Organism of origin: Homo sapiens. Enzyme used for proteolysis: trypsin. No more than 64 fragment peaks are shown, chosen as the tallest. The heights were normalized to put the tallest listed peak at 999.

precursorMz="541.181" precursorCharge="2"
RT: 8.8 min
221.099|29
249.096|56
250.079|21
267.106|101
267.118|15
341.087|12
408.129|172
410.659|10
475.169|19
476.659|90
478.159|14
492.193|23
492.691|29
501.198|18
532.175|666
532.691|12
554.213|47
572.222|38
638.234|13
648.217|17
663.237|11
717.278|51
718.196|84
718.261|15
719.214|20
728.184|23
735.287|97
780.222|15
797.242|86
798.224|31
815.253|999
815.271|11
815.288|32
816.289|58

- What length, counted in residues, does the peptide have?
  Residue count: 7.

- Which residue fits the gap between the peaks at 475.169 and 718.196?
  The interval measures 243.027 and matches tyrosine (Y) with phosphorylation, residue mass 243.030.

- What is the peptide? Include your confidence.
  EHPY[Phospho]GRY[Phospho]
Est. probability: 99%

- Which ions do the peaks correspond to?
  815.253: y5; 532.175: precursor-H2O^2; 408.129: y5^2; 267.106: b2; 476.659: y6^2; 718.196: y4; 249.096: b2-H2O; 554.213: internal PY[Phospho]GR; 798.224: y5-NH3; 492.193: precursor-H3PO4^2; 475.169: y3; 341.087: internal PY[Phospho]; 410.659: b6^2

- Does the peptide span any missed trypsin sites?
  Missed cleavages: 1; C-terminal to R6.

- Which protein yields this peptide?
  KH domain-containing, RNA-binding, signal transduction-associated protein 1 (KHDRBS1, Q07666), residues 437 to 443; number of other genes with the same peptide: 1.